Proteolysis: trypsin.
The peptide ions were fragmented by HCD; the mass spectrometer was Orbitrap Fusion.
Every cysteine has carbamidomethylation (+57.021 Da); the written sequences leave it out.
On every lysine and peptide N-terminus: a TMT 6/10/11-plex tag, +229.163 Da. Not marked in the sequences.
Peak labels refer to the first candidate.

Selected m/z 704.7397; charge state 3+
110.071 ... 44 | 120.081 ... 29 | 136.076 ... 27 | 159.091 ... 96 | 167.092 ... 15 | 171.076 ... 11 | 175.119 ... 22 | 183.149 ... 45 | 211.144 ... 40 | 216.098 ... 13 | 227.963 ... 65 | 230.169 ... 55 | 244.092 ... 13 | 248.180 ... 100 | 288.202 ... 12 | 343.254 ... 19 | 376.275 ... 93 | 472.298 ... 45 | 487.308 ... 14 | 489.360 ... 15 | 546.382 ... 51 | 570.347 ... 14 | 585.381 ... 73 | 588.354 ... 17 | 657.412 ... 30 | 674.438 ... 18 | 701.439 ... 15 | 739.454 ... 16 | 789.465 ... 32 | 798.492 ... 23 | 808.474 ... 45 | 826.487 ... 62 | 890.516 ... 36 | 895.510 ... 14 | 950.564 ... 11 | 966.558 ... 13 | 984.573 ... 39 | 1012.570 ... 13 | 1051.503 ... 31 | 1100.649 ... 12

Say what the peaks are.
159.091  immonium W
376.275  y1
585.381  b3
826.487  b6
230.169  tag ion
546.382  y3
808.474  b6-18
183.149  LP-28 internal
472.298  b2
211.144  LP internal
984.573  a7
890.516  y6
789.465  y5
657.412  y4-17
798.492  a6
343.254  b1
674.438  y4
739.454  b5
489.360  y2
244.092  DQ internal
216.098  DQ-28 internal
1012.570  b7
1100.649  y8

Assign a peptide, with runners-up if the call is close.
1. IELPGSWPLTDQGLK: 99%

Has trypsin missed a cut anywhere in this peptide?
None were missed.

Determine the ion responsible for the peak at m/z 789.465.
The peak at m/z 789.465 is y5: the last 5 residues (DQGLK), charge 1+.

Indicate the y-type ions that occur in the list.
y1, y2, y3, y4, y5, y6 and y8.